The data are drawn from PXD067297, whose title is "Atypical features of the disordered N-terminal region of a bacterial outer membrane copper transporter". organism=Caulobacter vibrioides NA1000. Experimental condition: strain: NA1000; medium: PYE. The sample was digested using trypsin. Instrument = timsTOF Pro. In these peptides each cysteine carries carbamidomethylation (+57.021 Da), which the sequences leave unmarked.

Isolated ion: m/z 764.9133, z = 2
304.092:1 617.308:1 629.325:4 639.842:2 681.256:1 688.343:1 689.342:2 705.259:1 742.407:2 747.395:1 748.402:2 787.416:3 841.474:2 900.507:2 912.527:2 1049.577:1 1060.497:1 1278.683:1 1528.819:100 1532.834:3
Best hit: LHGATHAVIPDRIE
Est. probability: 0.90
Lower-ranked matches: none
Matched intensity: 90%
Cleavages seen: 6 of 13
Taxon: Caulobacter vibrioides
Observed mass: 1527.812 Da
Peak annotations: [(617.31, "b6+"), (629.33, "y5+"), (639.84, "y12++"), (688.34, "b7+"), (742.41, "y6+"), (787.42, "b8+"), (841.47, "y7+"), (900.51, "b9+"), (912.53, "y8+"), (1049.58, "y9+"), (1278.68, "y12+"), (1528.82, "prec+")]